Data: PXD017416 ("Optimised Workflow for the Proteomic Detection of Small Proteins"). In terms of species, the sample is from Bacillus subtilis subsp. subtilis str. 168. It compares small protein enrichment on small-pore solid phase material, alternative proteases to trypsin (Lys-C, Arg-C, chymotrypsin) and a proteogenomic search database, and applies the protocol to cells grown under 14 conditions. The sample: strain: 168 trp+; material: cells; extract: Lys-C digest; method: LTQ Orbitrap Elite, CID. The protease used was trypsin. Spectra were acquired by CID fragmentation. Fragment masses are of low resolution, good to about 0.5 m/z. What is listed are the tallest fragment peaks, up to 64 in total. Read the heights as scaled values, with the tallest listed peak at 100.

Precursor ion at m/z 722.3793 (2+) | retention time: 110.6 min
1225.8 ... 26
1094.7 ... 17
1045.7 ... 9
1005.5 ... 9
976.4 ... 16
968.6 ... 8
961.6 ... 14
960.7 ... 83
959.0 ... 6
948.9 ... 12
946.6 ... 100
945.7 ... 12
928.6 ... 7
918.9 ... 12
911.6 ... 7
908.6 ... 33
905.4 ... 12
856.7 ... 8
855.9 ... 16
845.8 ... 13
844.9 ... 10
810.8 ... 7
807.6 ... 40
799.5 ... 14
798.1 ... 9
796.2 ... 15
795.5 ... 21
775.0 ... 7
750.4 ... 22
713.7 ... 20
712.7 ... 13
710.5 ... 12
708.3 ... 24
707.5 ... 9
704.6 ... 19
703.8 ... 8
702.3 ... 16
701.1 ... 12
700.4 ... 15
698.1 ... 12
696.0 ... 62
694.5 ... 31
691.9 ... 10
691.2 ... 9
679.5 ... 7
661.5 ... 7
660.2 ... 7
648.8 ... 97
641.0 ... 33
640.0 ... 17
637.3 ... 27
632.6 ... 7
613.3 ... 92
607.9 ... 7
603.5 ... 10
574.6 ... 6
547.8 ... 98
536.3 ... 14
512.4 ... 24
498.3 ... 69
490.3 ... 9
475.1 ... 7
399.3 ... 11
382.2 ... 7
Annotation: 536.3 [y5]; 637.3 [y6 +T]; 750.4 [y7 +L]; 946.6 [y9 +PV]; 1045.7 [y10 +V]; 399.3 [b3 +(+43.01)-KQV]; 498.3 [b4 +V]; 694.5 [b6 +PV]; 807.6 [b7 +L]; 908.6 [b8 +T]; 1094.7 [b10 +DA]; 547.8 [b10^2]; 1225.8 [b11 +M]; 613.3 [b11^2]; 928.6 [y9-H2O]; 382.2 [b3-NH3]; 1005.5 [b9-H2O]; 713.7 [precursor-H2O^2]
Ranking: {"(+43.01)-KQVVPVLTDAMAE": "70%", "K(+43.01)QVVPVLTDAMAE": "5%"}
The peaks do not settle the modification site.
Observed mass: 1442.744 Da